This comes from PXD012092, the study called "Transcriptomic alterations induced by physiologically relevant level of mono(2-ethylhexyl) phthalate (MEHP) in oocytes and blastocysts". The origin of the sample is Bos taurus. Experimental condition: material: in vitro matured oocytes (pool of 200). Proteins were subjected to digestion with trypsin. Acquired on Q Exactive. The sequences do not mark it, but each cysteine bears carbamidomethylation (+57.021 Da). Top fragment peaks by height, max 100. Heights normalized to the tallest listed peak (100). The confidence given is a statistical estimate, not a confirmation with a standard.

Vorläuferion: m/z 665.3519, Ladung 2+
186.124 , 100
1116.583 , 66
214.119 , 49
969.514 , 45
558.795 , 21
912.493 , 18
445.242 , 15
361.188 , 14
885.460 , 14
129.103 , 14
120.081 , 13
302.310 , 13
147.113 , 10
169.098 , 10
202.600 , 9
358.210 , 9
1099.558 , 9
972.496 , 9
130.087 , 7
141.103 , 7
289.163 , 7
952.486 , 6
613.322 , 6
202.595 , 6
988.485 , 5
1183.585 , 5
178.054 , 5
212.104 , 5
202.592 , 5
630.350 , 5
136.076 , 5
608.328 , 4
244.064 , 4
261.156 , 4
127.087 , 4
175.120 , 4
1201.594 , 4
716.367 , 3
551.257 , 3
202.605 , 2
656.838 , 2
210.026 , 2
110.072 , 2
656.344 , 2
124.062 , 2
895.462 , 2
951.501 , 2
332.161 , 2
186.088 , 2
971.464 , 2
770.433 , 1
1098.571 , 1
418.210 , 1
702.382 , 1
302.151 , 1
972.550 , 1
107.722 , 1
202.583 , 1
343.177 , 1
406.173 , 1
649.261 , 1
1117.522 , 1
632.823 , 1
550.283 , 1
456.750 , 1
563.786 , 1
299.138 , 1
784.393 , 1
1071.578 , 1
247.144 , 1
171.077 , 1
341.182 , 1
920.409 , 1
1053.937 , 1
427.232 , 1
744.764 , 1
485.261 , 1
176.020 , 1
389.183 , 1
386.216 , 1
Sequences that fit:
1) NVFGPVRDSPNK (confidence 0.99)
Mods: none; Elemental formula: C58H92N18O18; Monoisotopic mass: 1328.6837 Da; From protein: Cochlin (COCH, Q5EA64); Protein's organism: Bos taurus; Neutral mass: 1328.689 Da; Order taken from the database: P5-V6
Explained peaks: 120.081 immonium F | 129.103 y1-H2O | 130.087 y1-NH3 | 147.113 y1 | 186.124 a2 | 212.104 int. PN | 214.119 b2 | 247.144 int. VF | 261.156 y2 | 299.138 int. SPN | 302.151 int. FGP | 341.182 y3-NH3 | 343.177 b3-H2O | 358.210 y3 | 361.188 b3 | 418.210 b4 | 427.232 y4-H2O | 445.242 y4 | 456.750 y8 2+ | 485.261 y9 2+ | 550.283 y10-NH3 2+ | 558.795 y10 2+ | 608.328 y11 2+ | 656.344 p-H2O 2+ | 656.838 p-NH3 2+ | 716.367 y6 | 770.433 b7 | 885.460 b8 | 895.462 y8-NH3 | 912.493 y8 | 951.501 y9-H2O | 952.486 y9-NH3 | 969.514 y9 | 972.496 b9 | 1098.571 y10-H2O | 1099.558 y10-NH3 | 1116.583 y10 | 1183.585 b11